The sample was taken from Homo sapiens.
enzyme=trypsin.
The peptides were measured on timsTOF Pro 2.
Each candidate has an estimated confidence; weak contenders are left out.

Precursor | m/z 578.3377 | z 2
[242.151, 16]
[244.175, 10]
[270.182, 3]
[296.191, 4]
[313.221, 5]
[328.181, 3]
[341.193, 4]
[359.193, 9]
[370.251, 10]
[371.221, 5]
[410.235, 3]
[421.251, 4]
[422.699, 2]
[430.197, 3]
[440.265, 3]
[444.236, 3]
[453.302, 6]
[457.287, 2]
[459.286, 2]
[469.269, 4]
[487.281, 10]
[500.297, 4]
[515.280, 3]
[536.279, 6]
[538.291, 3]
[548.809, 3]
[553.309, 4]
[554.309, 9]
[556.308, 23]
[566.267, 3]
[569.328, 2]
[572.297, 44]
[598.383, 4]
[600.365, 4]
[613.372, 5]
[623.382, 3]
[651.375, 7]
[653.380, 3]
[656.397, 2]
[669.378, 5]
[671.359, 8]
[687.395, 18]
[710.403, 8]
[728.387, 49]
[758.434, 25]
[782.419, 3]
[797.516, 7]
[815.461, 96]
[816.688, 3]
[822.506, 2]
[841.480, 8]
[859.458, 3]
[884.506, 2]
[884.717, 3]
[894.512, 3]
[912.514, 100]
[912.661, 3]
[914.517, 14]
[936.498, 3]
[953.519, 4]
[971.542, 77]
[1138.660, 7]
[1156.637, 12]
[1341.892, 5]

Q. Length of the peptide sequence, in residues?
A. It contains 12 residues.

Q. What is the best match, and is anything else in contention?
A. ALGVGASIKDPK [firm, 99%]

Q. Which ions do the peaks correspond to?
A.
| m/z | ion |
|---|---|
| 242.151 | b3 |
| 359.193 | y3 |
| 469.269 | b6 |
| 487.281 | y4 |
| 538.291 | b7-H2O |
| 556.308 | b7 |
| 569.328 | precursor-H2O^2 |
| 600.365 | y5 |
| 651.375 | b8-H2O |
| 669.378 | b8 |
| 687.395 | y6 |
| 758.434 | y7 |
| 815.461 | y8 |
| 884.506 | a10 |
| 894.512 | b10-H2O |
| 912.514 | b10 |
| 914.517 | y9 |
| 953.519 | y10-H2O |
| 971.542 | y10 |

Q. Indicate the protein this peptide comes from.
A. Peroxisomal multifunctional enzyme type 2 (HSD17B4, P51659), residues 348 to 359.

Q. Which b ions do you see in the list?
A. b3, b6, b7, b8 and b10.